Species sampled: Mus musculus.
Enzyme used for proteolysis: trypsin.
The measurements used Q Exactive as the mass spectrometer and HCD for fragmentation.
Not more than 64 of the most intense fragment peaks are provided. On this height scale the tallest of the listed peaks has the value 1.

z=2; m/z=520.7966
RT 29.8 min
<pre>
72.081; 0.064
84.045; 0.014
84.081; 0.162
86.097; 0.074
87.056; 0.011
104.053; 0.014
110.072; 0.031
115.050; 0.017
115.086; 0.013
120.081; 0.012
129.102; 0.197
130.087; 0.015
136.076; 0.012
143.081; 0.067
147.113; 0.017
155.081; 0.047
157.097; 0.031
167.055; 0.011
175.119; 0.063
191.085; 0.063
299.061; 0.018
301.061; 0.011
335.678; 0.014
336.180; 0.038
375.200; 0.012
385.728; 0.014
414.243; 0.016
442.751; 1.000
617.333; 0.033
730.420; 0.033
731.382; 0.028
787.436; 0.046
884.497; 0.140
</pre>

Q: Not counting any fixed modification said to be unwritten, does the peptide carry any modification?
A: Yes, this peptide carries a diglycine remnant of ubiquitin on K6.

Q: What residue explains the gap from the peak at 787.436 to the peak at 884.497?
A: Observed difference: 97.061. Matching residue: proline (P). Residue mass: 97.053.

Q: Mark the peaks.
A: 175.119 y1, 375.200 y3, 617.333 y4, 730.420 y5, 787.436 y6, 884.497 y7, 442.751 y7++, 157.097 b2, 129.102 a2, 155.081 PG internal, 72.081 imm V, 84.045 imm E-H2O, 86.097 imm L/I

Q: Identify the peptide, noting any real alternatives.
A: GVPGLK(gg)AER
Probability: 0.99
Runners-up: none in contention